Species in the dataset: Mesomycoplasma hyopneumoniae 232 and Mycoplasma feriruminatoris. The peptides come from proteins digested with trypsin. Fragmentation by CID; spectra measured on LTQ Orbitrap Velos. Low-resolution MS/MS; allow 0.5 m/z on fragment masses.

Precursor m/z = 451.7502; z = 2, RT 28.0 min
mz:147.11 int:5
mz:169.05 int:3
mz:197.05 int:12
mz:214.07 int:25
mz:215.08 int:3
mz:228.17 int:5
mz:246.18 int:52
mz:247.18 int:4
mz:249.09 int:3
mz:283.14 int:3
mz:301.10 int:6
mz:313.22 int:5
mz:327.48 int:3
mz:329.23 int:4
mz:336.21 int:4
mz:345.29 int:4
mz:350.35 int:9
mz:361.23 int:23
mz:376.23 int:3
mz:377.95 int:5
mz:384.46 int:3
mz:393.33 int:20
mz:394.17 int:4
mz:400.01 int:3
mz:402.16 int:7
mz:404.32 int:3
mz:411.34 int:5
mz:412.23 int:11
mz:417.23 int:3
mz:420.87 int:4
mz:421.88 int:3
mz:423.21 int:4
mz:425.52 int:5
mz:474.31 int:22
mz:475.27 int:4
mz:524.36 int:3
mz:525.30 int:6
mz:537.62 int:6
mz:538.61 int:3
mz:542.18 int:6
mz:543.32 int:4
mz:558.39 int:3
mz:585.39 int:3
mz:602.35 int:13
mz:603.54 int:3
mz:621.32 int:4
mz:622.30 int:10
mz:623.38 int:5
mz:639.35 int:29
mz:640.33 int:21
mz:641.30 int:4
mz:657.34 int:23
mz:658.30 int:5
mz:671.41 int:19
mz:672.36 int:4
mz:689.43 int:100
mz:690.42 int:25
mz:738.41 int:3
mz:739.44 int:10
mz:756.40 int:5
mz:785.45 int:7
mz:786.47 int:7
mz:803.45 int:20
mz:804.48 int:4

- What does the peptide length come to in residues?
  Its length is 8 residues.

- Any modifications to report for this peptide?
  No modification to report.

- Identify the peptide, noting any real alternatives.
  VNSQIDVK
Match probability: 0.99

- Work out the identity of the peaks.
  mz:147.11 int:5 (y1)
mz:169.05 int:3 (?)
mz:197.05 int:12 (b2-NH3)
mz:214.07 int:25 (b2)
mz:215.08 int:3 (?)
mz:228.17 int:5 (y2-H2O)
mz:246.18 int:52 (y2)
mz:247.18 int:4 (?)
mz:249.09 int:3 (?)
mz:283.14 int:3 (b3-H2O)
mz:301.10 int:6 (b3)
mz:313.22 int:5 (?)
mz:327.48 int:3 (?)
mz:329.23 int:4 (?)
mz:336.21 int:4 (?)
mz:345.29 int:4 (?)
mz:350.35 int:9 (?)
mz:361.23 int:23 (y3)
mz:376.23 int:3 (?)
mz:377.95 int:5 (?)
mz:384.46 int:3 (?)
mz:393.33 int:20 (y7-H2O 2+)
mz:394.17 int:4 (?)
mz:400.01 int:3 (?)
mz:402.16 int:7 (?)
mz:404.32 int:3 (?)
mz:411.34 int:5 (?)
mz:412.23 int:11 (b4-NH3)
mz:417.23 int:3 (?)
mz:420.87 int:4 (?)
mz:421.88 int:3 (?)
mz:423.21 int:4 (?)
mz:425.52 int:5 (?)
mz:474.31 int:22 (y4)
mz:475.27 int:4 (y4 isotope)
mz:524.36 int:3 (b5-H2O)
mz:525.30 int:6 (b5-NH3)
mz:537.62 int:6 (?)
mz:538.61 int:3 (?)
mz:542.18 int:6 (?)
mz:543.32 int:4 (?)
mz:558.39 int:3 (?)
mz:585.39 int:3 (?)
mz:602.35 int:13 (y5)
mz:603.54 int:3 (y5 isotope)
mz:621.32 int:4 (?)
mz:622.30 int:10 (?)
mz:623.38 int:5 (?)
mz:639.35 int:29 (b6-H2O)
mz:640.33 int:21 (?)
mz:641.30 int:4 (?)
mz:657.34 int:23 (b6)
mz:658.30 int:5 (b6 isotope)
mz:671.41 int:19 (y6-H2O)
mz:672.36 int:4 (?)
mz:689.43 int:100 (y6)
mz:690.42 int:25 (y6 isotope)
mz:738.41 int:3 (b7-H2O)
mz:739.44 int:10 (b7-NH3)
mz:756.40 int:5 (b7)
mz:785.45 int:7 (y7-H2O)
mz:786.47 int:7 (?)
mz:803.45 int:20 (y7)
mz:804.48 int:4 (y7 isotope)

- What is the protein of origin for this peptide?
  Leucine-rich repeat domain-containing protein (mhp555, Q600A1, Mesomycoplasma hyopneumoniae), residues 82 to 89.

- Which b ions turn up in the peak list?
  b2, b3, b6 and b7.

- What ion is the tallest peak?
  At m/z 689.43 the ion is y6, which denotes the last 6 residues (SQIDVK), charge 1+.

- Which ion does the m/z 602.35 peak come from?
  m/z 602.35 is due to y5, that is, the last 5 residues (QIDVK), charge 1+.